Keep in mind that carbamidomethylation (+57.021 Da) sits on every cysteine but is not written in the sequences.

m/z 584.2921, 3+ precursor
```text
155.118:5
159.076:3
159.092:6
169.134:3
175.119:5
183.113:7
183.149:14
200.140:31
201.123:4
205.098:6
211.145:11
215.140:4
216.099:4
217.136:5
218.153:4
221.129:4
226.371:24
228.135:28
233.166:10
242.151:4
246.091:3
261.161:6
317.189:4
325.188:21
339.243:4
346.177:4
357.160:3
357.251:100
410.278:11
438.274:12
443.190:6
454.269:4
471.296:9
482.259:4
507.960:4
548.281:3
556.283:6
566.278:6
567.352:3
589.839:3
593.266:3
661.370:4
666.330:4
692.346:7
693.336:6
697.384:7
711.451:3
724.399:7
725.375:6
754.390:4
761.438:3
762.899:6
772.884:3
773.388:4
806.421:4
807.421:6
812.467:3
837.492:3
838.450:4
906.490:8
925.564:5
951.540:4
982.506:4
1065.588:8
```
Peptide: not identified

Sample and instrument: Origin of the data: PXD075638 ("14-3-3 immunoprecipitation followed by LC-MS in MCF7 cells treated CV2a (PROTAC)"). This one is from Homo sapiens. Pan-14-3-3 antibody immunoprecipitation from 1 mg lysate on protein A/G magnetic beads, on-bead trypsin digestion, C18 desalting; nanoLC C18 50 cm, 68 min gradient, Orbitrap Exploris 480, DDA HCD positive mode. Recorded for this sample: strain: MCF7; material: cells; extract: pan-14-3-3 immunoprecipitation. The peptides come from proteins digested with trypsin. The spectra come from Orbitrap Exploris 480, and fragmentation was by HCD.